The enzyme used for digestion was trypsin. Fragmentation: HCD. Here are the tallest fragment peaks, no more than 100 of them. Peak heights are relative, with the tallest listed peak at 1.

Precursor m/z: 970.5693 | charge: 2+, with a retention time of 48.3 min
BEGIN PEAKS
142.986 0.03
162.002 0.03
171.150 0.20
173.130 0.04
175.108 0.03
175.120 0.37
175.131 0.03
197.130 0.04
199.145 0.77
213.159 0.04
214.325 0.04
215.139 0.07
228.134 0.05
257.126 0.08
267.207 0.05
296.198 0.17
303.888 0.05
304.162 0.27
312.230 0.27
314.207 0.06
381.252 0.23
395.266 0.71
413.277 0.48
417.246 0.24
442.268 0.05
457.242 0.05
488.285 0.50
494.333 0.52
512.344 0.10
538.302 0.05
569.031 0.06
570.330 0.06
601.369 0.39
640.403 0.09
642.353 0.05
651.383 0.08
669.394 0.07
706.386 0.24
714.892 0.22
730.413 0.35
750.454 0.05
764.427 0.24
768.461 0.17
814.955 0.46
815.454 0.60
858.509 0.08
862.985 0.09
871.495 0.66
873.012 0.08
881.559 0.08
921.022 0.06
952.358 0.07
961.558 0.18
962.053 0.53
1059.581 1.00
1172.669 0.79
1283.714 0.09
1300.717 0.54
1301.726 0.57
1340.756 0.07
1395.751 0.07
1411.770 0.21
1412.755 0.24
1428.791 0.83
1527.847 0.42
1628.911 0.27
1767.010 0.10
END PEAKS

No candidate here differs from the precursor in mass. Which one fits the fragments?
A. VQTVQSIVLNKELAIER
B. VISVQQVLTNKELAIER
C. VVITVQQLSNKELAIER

Pick C, VVITVQQLSNKELAIER. Matched b and y ions: 9 for A, 9 for B and 25 for C.

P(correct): 99%
Labelled peaks: 171.15 [a2] | 175.12 [y1] | 197.13 [internal IT-H2O] | 199.15 [b2] | 213.16 [internal VI] | 215.14 [internal IT] | 228.13 [internal VQ] | 257.13 [internal QQ] | 296.20 [internal VIT-H2O] | 304.16 [y2] | 312.23 [b3] | 314.21 [internal VIT] | 395.27 [b4-H2O] | 413.28 [b4] | 417.25 [y3] | 442.27 [internal ITVQ] | 457.24 [internal TVQQ] | 488.29 [y4] | 494.33 [b5-H2O] | 512.34 [b5] | 601.37 [y5] | 640.40 [b6] | 642.35 [y11-NH3²⁺] | 706.39 [y12-NH3²⁺] | 714.89 [y12²⁺] | 730.41 [y6] | 750.45 [b7-H2O] | 764.43 [y13²⁺] | 768.46 [b7] | 814.96 [y14²⁺] | 815.45 [y14²⁺ M+1] | 858.51 [y7] | 862.99 [y15-NH3²⁺] | 871.50 [y15²⁺] | 881.56 [b8] | 921.02 [y16²⁺] | 961.56 [precursor-H2O²⁺] | 962.05 [precursor-NH3²⁺] | 1059.58 [y9] | 1172.67 [y10] | 1283.71 [y11-NH3] | 1300.72 [y11] | 1301.73 [y11 M+1] | 1411.77 [y12-NH3] | 1428.79 [y12] | 1527.85 [y13] | 1628.91 [y14]